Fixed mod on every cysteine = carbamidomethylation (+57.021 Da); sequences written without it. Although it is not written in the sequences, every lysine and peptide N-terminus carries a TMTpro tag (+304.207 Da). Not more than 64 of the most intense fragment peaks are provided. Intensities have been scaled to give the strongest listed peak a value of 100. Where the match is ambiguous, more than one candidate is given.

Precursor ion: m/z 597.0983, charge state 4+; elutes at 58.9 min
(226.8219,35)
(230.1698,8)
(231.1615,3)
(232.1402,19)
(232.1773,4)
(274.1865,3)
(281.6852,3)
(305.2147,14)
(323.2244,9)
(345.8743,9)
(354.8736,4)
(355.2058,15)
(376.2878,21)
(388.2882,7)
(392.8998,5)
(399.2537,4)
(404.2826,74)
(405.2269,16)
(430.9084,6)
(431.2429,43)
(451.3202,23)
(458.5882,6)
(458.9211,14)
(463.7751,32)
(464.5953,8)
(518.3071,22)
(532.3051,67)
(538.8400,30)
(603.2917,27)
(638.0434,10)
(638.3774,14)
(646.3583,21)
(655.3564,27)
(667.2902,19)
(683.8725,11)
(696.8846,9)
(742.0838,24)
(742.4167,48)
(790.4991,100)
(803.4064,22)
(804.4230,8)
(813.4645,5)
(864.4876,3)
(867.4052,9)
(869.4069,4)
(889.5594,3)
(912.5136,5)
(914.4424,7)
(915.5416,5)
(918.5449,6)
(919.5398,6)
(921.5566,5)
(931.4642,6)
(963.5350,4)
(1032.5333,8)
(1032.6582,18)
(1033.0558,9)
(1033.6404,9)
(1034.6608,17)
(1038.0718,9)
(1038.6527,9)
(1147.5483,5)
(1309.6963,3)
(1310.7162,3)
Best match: RTPTGTYIDGIKLEGR - near certain
Molecular formula: C93[13C]14H179N25[15N]4O31; Error: -1.3 ppm; Share of listed intensity explained: 16%; Bond coverage: 7 of 15; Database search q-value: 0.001; Protein: Uncharacterized protein (Bd2436, Q6MKF8); Protein's organism: Bdellovibrio bacteriovorus; Neutral mass: 2384.364 Da; Order not fixed by the main ion series: P3-T4, G5-D9, I11-K12, L13-E14, G15-R16
Annotation: 538.8400 [y7++], 655.3564 [b9++], 646.3583 [b9-H2O++], 232.1402 [y2], 305.2147 [whole tag], 638.3774 [b12+++ isotope], 683.8725 [b10++], 638.0434 [b12+++], 912.5136 [y14++], 813.4645 [y12++], 281.6852 [b2++], 1309.6963 [b9], 231.1615 [b1++]

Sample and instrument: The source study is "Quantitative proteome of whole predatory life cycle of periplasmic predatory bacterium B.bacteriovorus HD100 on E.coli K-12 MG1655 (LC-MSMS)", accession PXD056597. Source organism: Bdellovibrio bacteriovorus HD100. Conditions of this sample: strain: HD100 and K-12 MG1655; material: cell pellet; genotype: wild type; medium: Ca/HEPES buffer. Proteins were subjected to digestion with trypsin. Spectra from Orbitrap Fusion Lumos.